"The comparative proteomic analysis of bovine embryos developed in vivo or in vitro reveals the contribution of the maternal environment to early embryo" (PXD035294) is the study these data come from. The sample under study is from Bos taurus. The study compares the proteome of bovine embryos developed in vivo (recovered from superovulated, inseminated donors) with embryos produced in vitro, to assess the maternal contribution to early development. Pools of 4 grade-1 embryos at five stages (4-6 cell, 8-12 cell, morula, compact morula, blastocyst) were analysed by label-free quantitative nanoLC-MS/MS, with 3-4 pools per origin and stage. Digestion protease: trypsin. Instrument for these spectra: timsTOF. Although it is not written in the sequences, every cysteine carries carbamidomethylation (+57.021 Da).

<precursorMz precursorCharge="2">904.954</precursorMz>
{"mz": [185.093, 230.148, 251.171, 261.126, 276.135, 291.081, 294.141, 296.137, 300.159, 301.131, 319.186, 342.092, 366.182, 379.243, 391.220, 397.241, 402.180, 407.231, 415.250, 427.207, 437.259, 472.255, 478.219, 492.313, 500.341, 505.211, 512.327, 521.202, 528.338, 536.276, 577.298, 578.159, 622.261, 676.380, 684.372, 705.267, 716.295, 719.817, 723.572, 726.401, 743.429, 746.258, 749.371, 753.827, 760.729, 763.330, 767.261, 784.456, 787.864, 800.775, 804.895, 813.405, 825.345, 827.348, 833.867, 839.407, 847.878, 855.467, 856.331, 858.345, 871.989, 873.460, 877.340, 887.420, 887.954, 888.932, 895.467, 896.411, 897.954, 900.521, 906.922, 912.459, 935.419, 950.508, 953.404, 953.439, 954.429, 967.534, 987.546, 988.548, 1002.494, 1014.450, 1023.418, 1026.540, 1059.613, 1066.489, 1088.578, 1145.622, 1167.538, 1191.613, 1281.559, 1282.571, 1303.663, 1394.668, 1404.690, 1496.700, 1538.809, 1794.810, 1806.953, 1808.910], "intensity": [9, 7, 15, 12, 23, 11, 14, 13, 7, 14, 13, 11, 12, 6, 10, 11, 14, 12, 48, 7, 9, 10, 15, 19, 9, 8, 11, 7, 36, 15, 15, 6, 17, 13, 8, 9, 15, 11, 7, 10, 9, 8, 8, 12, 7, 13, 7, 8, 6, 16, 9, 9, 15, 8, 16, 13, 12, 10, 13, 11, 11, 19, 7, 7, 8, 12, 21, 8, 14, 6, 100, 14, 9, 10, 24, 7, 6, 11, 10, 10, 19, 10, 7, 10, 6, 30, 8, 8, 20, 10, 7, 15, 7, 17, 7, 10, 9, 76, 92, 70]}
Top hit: ISLTLNTLQCEEIM[Oxidation]K [confident, 99%]
Calculated mass: 1807.9060 Da; Explained intensity: 27%; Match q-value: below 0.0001; From protein: NLR family pyrin domain containing 14 (NLRP14, A0A3Q1LRH3); Species: Bos taurus; Order not fixed by the main ion series: I1-S2, L3-T4, C10-E11, I13-K15
Identified fragments:
407.231,y3
536.276,y4
825.345,y6
953.404,y7
1066.489,y8
1167.538,y9
1394.668,y11
804.895,y13++
415.250,b4
528.338,b5
743.429,b7
230.148,y2-CH4SO
276.135,y2-H2O
1002.494,y8-CH4SO
839.407,y14-H2O++
397.241,b4-H2O
726.401,b7-NH3
967.534,b9-NH3
500.341,a5
1808.910,precursor